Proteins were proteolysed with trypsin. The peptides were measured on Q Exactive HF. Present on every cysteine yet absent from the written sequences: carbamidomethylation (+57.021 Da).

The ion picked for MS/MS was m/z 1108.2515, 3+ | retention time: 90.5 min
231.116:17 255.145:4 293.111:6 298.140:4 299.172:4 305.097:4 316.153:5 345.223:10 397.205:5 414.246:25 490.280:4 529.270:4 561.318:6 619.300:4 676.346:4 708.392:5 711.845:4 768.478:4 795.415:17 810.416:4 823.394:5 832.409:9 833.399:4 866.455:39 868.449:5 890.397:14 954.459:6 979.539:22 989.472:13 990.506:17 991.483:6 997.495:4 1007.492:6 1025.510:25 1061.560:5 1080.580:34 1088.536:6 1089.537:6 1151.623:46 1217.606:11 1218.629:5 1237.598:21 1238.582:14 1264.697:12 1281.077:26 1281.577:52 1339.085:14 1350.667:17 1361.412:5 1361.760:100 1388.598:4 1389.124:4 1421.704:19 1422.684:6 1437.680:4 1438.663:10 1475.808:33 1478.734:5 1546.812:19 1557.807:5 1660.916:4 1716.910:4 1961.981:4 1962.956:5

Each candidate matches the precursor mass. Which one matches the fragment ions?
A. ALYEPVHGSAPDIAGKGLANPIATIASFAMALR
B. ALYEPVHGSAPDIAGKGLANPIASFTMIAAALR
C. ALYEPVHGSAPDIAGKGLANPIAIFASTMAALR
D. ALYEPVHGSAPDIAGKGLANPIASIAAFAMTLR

Select A (ALYEPVHGSAPDIAGKGLANPIATIASFAMALR). Count the b and y ions that match: 21 for A, 15 for B, 16 for C and 15 for D.

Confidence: 90%
Matched peaks: 1361.760 (y13), 1151.623 (y11), 866.455 (y8), 1080.580 (y10), 1475.808 (y14), 1025.510 (b10), 979.539 (y9), 1237.598 (b12), 1421.704 (b14), 1546.812 (y15), 1350.667 (b13), 795.415 (y7), 1264.697 (y12), 954.459 (b9), 561.318 (y5), 1007.492 (b10-H2O), 293.111 (int YE), 1478.734 (b15), 708.392 (y6), 397.205 (int APDI), 810.416 (b7), 490.280 (y4), 1961.981 (b20), 299.172 (int LAN), 619.300 (b12(2+))